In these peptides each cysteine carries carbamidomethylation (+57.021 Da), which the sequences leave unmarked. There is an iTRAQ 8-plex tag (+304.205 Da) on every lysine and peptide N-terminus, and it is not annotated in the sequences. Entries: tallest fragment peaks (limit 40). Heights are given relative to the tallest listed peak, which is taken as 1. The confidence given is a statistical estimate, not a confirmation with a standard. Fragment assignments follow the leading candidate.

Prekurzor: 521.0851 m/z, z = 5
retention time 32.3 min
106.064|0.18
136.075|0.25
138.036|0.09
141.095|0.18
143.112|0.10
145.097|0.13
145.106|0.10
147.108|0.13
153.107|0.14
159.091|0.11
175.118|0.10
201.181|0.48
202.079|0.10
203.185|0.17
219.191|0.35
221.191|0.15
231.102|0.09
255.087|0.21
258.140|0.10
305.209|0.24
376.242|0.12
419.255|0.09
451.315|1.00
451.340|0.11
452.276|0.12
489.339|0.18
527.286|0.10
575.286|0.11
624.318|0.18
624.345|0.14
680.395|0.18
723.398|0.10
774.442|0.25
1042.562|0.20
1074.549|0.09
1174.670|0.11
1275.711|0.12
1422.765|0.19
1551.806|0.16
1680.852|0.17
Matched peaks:
ion	m/z
y1 +K	451.315
b4	774.442
b10	1422.765
b11 +E	1551.806
b12 +E	1680.852
b8-H2O	1174.670
b9-H2O	1275.711
Rank 1: TRPDIFGTTEEEVSNAVK [fairly confident]
PTMs: only the fixed ones; Formula: C99[13C]14H185N29[15N]2O38; Theoretical neutral mass: 2600.3907 Da; Precursor mass error: -0.6 ppm; Measured neutral mass: 2600.389 Da

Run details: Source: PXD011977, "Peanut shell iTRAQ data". The sample originates from Arachis hypogaea. Experimental condition: run type: fraction series; material: shell; extract: high-pH reversed-phase peptide fraction; itraq channels: mixed treatment conditions. Peptides were produced with trypsin as the protease. Data acquired on TripleTOF 5600.